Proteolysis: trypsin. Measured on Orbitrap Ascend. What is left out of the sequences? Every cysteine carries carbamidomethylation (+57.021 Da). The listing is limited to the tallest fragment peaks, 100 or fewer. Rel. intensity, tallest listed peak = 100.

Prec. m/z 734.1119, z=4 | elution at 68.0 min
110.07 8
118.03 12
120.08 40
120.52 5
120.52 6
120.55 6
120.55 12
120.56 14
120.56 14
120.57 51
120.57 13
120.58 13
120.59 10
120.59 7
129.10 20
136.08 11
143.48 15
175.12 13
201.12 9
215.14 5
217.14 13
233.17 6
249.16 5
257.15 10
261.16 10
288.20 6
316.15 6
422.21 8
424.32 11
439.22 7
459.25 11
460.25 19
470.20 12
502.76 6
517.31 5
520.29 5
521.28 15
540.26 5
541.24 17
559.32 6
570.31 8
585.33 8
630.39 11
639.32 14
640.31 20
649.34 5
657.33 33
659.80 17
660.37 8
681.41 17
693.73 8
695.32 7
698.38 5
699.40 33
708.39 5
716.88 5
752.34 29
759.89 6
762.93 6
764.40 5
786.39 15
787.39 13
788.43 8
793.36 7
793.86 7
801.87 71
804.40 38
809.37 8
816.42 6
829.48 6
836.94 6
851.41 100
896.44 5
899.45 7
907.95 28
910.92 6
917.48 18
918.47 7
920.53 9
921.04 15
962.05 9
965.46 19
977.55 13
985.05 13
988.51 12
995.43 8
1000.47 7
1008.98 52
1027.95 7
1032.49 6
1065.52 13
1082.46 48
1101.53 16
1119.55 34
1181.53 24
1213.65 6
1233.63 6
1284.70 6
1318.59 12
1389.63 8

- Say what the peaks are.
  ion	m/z
y1	175.12
y2	288.20
y4	520.29
y5	649.34
y6	809.37
y8	995.43
y9	1082.46
y10	1181.53
y11	1318.59
y11^2+	659.80
y12	1389.63
y12^2+	695.32
y13^2+	752.34
y14^2+	801.87
y15^2+	851.41
y16^2+	907.95
y17^2+	965.46
y18^2+	1008.98
y19^2+	1065.52
b6	657.33
b7	804.40
b8	917.48
b10	1119.55
y14-NH3^2+	793.36
y18-NH3^2+	1000.47
b4-NH3	470.20
b5-H2O	540.26
b5-NH3	541.24
b6-H2O	639.32
b6-NH3	640.31
b7-H2O	786.39
b7-NH3	787.39
b10-H2O	1101.53
int. LS	201.12
int. LSD	316.15
int. VNAH	422.21
immonium H	110.07
immonium F	120.08
y14-NH3^2+ M+1	793.86

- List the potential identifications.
  - QPNFAVFLSDIVVNAHVSGECETMLR [0.99]

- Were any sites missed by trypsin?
  Count: 0.